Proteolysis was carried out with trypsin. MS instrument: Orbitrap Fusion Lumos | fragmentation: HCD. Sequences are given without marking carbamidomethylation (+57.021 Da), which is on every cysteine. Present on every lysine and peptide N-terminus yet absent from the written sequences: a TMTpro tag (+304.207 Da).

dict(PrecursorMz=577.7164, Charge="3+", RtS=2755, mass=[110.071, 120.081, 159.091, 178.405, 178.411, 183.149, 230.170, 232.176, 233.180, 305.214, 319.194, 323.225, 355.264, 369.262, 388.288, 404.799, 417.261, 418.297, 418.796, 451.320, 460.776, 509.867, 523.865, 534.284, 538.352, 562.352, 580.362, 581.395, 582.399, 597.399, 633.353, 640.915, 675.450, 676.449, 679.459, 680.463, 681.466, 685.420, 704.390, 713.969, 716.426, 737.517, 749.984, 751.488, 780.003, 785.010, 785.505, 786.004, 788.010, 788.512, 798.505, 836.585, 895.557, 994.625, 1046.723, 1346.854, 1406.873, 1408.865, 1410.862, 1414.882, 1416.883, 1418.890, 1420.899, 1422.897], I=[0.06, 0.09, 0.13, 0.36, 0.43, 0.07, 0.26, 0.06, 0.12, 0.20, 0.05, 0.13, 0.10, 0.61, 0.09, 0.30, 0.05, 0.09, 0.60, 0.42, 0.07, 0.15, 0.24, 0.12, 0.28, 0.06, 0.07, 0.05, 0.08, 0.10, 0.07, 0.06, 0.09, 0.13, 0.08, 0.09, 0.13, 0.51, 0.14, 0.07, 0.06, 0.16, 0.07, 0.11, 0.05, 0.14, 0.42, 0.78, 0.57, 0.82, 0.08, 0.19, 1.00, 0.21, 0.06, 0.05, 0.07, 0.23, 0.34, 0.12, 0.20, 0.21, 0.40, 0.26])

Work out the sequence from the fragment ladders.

The precursor, m/z 577.7164 with charge state 3+, has neutral mass 1730.127 Da.

y series read C-terminus first; origin at water plus a proton (19.018):
y1 451.320: +432.302 = K(+304.21)
y2 538.352: +87.032 = S
y3 685.420: +147.068 = F
y4 798.505: +113.085 = L/I
y5 895.557: +97.052 = P
y6 994.625: +99.068 = V
MH+ - last y ion: 736.51 = K(+304.21) with the terminal +304.21

b-ion ladder, read starting at the N-terminus, from a single proton (1.007):
b1 737.517: +736.510 = K(+304.21) with the terminal +304.21
b2 836.585: +99.068 = V
b4 1046.723: +210.138 = tentatively L/I + P, order unknown
Last b ion to whole peptide (MH+, less water): 666.40 = an unread stretch

Record: peptide KVPIFSK, matched; mass 1730.128 Da, calculated. The masses do not tell L from I, so that choice is not read from the ladders.

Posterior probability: 99%
Peak labels:
y1	451.320
y2	538.352
y3	685.420
y4	798.505
y5	895.557
y6	994.625
b1	737.517
b1++	369.262
b2	836.585
b2++	418.796
b4	1046.723
b4++	523.865
b5++	597.399
b6++	640.915
F immonium	120.081
intact tag	305.214